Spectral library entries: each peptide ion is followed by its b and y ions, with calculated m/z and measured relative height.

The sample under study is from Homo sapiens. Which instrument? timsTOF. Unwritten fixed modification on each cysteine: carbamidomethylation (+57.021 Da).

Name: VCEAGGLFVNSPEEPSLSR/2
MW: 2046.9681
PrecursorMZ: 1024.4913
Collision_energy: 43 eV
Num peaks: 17
389.149 38 b3+
517.208 77 b5+
559.320 100 y5+
574.229 51 b6+
687.313 53 b7+
688.362 66 y6+
834.381 78 b8+
914.458 63 y8+
933.450 48 b9+
1001.490 52 y9+
1047.493 46 b10+
1115.533 91 y10+
1134.525 41 b11+
1214.601 38 y11+
1231.578 81 b12+
1361.670 75 y12+
1588.797 26 y15+

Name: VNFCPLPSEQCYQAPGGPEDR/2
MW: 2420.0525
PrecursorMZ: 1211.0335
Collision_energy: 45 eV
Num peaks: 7
727.337 97 y7+
731.354 81 b6+
798.374 100 y8+
1172.541 55 b10+
1249.527 95 y11+
1495.634 38 b12+
1690.713 64 y15+

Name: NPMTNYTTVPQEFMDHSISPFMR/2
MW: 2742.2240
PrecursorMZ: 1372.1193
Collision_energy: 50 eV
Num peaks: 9
550.281 57 y4+
721.297 58 b6+
822.345 46 b7+
837.429 94 y7+
923.393 63 b8+
974.488 47 y8+
1022.461 62 b9+
1367.624 69 y11+
1376.615 100 b12+

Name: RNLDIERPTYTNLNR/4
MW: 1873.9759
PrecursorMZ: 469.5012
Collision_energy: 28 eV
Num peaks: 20
271.151 15 b2+
289.162 49 y2+
384.235 68 b3+
402.246 95 y3+
441.227 28 y7++
449.249 54 b7++
497.775 49 b8++
499.262 100 b4+
516.289 89 y4+
548.299 68 b9++
567.804 96 y9++
612.346 41 b5+
617.337 68 y5+
629.831 68 b10++
632.326 68 y10++
680.354 73 b11++
688.868 51 y11++
737.376 51 b12++
741.389 32 b6+
881.448 22 y7+

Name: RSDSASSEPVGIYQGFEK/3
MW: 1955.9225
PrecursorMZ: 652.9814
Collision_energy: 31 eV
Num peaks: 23
359.167 21 b3+
386.187 32 y6++
410.675 31 b8++
423.224 12 y3+
446.199 12 b4+
459.202 21 b9++
480.245 13 y4+
517.237 30 b5+
520.774 32 y9++
537.247 37 b11++
569.301 58 y10++
604.269 29 b6+
608.304 24 y5+
691.301 34 b7+
771.367 17 y6+
820.343 100 b8+
884.451 42 y7+
941.473 24 y8+
1016.464 31 b10+
1040.541 15 y9+
1073.486 12 b11+
1137.594 14 y10+
1186.570 18 b12+